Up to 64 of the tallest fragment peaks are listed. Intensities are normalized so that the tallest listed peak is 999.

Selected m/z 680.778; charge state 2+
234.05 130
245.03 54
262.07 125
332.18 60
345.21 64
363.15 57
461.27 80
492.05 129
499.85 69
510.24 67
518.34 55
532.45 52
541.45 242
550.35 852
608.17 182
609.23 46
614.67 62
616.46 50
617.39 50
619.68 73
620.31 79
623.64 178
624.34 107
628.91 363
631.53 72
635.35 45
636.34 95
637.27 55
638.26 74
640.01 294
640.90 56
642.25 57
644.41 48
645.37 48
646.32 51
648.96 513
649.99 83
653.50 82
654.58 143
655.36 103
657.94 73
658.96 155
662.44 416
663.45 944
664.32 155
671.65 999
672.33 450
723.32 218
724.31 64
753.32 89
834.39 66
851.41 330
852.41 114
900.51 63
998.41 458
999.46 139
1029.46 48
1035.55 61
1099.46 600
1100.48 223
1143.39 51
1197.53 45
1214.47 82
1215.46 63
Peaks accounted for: y3+ +NAK 332.18; y4+ +E 461.27; y5+ +M[Oxidation] 608.17; y6+ +D 723.32; y7+ +Q 851.41; y8+ +M[Oxidation] 998.41; y8++ 499.85; y9+ +T 1099.46; y9++ 550.35; y10++ +F 623.64; b2+ +NF 262.07; b3+ +T 363.15; b4+ +M[Oxidation] 510.24; b5+ +Q 638.26; b6+ +D 753.32; b8+ +M[Oxidation]E 1029.46; b9+ +N 1143.39; b10+ +A 1214.47; y7-NH3+ 834.39; y9-H2O++ 541.45; b2-NH3+ 245.03; b3-H2O+ 345.21; b5-H2O+ 620.31; b10-NH3+ 1197.53; a2+ 234.05; parent-H2O++ 671.65; y5+ 13C 609.23; y6+ 13C 724.31; y7+ 13C 852.41; y8+ 13C 999.46; y9+ 13C 1100.48; b10+ 13C 1215.46
Matches: {"NFTM[Oxidation]QDM[Oxidation]ENAK": 0.99}
Matched intensity: 54% | Bonds covered: 10 of 10 | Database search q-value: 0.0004 | Protein: Anaerobic dehydrogenase (CD630_21790, Q185W8) | Residues: 187-197 | Taxon: Clostridioides difficile | Observed mass: 1359.541 Da | Order taken from the database: none

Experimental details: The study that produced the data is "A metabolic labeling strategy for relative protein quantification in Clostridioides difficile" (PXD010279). The sample was prepared from Clostridioides difficile 630. Recorded for this sample: strain: 630Δerm; material: cells; extract: cytosolic protein fraction; medium: brain heart infusion (BHI) complex medium; time: early stationary phase; internal standard: 15N-labelled cells grown on 15N-CDCM. The peptides result from digestion with trypsin. Instrument and fragmentation method: LTQ Orbitrap Velos, CID. Fragment masses are of low resolution, good to about 0.5 m/z.